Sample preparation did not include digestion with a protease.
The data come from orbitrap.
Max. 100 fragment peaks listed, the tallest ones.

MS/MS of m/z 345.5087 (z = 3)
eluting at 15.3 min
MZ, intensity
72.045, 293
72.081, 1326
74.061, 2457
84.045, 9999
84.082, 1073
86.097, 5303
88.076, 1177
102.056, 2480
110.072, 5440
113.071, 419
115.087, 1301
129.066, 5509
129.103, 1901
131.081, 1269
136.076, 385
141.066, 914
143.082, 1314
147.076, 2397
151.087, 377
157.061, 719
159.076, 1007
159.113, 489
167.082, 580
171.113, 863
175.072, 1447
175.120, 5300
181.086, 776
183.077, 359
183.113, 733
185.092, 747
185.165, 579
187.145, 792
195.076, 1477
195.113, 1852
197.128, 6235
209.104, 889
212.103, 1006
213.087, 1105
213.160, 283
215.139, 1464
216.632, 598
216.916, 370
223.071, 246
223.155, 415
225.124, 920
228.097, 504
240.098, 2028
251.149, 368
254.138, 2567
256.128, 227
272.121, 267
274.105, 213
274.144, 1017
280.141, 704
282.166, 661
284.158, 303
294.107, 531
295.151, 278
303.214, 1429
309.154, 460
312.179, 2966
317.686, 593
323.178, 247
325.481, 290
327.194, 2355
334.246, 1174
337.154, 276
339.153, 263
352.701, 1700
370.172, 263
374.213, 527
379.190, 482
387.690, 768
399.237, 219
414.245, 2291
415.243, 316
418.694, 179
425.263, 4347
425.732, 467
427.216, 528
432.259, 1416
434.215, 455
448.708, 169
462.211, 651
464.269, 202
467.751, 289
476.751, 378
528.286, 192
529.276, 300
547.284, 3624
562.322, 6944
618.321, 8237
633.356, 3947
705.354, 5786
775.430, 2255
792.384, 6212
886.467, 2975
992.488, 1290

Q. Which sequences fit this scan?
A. ELSSADEKR
Estimated confidence: almost certain

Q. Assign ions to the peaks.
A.
m/z 84.05: E-H2O immonium
m/z 84.08: K-NH3 immonium
m/z 86.10: L/I immonium
m/z 102.06: a1
m/z 175.12: y1
m/z 215.14: a2
m/z 216.63: y3++
m/z 225.12: b2-H2O
m/z 274.11: int(SAD)
m/z 274.14: y4++
m/z 303.21: y2
m/z 387.69: y7-H2O++
m/z 414.25: y3-H2O
m/z 432.26: y3
m/z 529.28: y4-H2O
m/z 547.28: y4
m/z 618.32: y5
m/z 705.35: y6
m/z 792.38: y7